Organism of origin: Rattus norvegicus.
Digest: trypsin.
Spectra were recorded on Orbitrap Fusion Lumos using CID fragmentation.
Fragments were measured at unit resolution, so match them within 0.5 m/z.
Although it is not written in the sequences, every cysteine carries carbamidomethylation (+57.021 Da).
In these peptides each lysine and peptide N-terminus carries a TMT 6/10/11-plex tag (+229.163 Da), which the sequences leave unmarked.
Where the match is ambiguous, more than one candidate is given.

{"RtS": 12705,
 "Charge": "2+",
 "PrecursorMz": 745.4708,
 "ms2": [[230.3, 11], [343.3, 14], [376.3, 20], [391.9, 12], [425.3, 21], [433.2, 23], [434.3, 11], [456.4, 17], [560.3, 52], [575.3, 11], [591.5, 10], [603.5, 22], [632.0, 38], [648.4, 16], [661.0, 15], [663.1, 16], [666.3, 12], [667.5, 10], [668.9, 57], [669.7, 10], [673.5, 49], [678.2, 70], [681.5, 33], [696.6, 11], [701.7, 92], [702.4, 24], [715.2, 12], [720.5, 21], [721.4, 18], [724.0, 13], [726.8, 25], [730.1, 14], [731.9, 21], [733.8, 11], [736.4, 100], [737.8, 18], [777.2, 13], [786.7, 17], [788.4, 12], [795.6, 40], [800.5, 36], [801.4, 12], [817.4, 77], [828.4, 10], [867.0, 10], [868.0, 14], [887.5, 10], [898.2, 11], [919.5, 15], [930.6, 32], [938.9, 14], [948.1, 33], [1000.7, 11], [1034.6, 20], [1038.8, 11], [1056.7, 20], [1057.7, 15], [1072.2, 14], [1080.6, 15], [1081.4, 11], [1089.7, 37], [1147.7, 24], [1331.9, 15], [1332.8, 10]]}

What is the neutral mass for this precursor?
1488.927 Da, the result of (m/z minus 1.00728) times 2.

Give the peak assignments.
343.3 is b1 | 376.3 is y1 | 456.4 is b2 | 560.3 is y3 | 575.3 is a3 | 603.5 is b3 | 673.5 is y4 | 702.4 is b4 | 736.4 is prec-H2O²⁺ | 788.4 is y5 | 817.4 is b5 | 887.5 is y6 | 930.6 is b6 | 1034.6 is y7 | 1147.7 is y8

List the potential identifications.
1. LLFVDIPSK: 99%

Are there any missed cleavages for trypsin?
The peptide contains none.

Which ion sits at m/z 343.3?
Ion b1 is the peak at m/z 343.3: the first residue (L), charge 1+.

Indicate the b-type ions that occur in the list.
b1, b2, b3, b4, b5 and b6.

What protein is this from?
Regucalcin (Rgn, Q03336), residues 29 to 37.